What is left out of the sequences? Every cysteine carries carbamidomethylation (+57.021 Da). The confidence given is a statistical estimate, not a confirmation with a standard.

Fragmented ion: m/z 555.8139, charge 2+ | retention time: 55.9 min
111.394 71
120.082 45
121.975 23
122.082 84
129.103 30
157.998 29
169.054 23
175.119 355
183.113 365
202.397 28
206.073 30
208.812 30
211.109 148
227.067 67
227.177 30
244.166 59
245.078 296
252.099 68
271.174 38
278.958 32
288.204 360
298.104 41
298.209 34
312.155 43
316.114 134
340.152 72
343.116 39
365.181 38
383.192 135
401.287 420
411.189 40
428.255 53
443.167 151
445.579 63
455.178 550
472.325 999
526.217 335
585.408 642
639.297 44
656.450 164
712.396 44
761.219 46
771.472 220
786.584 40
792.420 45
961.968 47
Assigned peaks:
  472.325 y4
  585.408 y5
  455.178 b4
  401.287 y3
  183.113 a2
  288.204 y2
  175.119 y1
  526.217 b5
  245.078 ED internal
  771.472 y7
  656.450 y6
  211.109 b2
  316.114 EDA internal
  340.152 b3
  227.067 ED-H2O internal
  639.297 b6
  312.155 a3
  298.104 EDA-H2O internal
  271.174 y2-NH3
  227.177 LI internal
Match: [Gln->pyro-Glu]-QVEDALALIR (99%)
Bond coverage: 8 of 9; Precursor neutral mass: 1109.613 Da

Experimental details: The sample was taken from Homo sapiens. Fragmentation mode: HCD.